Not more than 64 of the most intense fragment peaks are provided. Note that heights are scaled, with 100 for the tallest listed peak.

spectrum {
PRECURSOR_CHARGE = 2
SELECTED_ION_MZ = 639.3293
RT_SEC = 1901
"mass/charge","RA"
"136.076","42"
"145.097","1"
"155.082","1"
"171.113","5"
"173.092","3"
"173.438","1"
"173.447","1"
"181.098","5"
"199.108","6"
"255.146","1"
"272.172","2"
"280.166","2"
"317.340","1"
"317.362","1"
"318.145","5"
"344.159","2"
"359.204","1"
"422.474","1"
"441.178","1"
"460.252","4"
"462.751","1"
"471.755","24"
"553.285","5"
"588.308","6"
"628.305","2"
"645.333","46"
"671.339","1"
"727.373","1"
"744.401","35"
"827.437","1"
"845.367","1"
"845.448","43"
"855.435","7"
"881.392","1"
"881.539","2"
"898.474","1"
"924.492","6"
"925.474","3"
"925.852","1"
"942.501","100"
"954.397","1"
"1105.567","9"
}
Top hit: ATYPTVGQTSPR
ID confidence: very strong, 99%
Formula: C55H88N16O19
Theoretical neutral mass: 1276.6412 Da
Matched intensity: 93%
Bond coverage: 9 of 11
Protein's organism: Homo sapiens
Residues whose order the peaks leave open: A1-T2, P11-R12
Fragment annotation: 942.501 y9, 645.333 y6, 845.448 y8, 136.076 imm. Y, 744.401 y7, 471.755 y9(2+), 1105.567 y10, 924.492 y9-H2O, 588.308 y5, 199.108 int(PT), 553.285 y10(2+), 171.113 int(PT-CO), 318.145 b3-H2O, 181.098 int(PT-H2O), 460.252 y4, 173.092 b2, 925.474 y9-NH3, 272.172 y2, 628.305 y6-NH3, 727.373 y7-NH3, 155.082 b2-H2O, 145.097 a2, 827.437 y8-H2O, 359.204 y3, 255.146 y2-NH3, 462.751 y9-H2O(2+)

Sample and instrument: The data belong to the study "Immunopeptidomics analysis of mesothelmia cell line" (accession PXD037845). organism=Homo sapiens. Cryomilled cells lysed in IGEPAL buffer; HLA-I complexes captured with W6/32 antibody, eluted with 10% acetic acid, RP-HPLC fractionated into 48 fractions concatenated to 10; nanoLC C18 Orbitrap Fusion DDA, HCD, no enzyme. No protease was added before measurement. These spectra were measured on Orbitrap Fusion.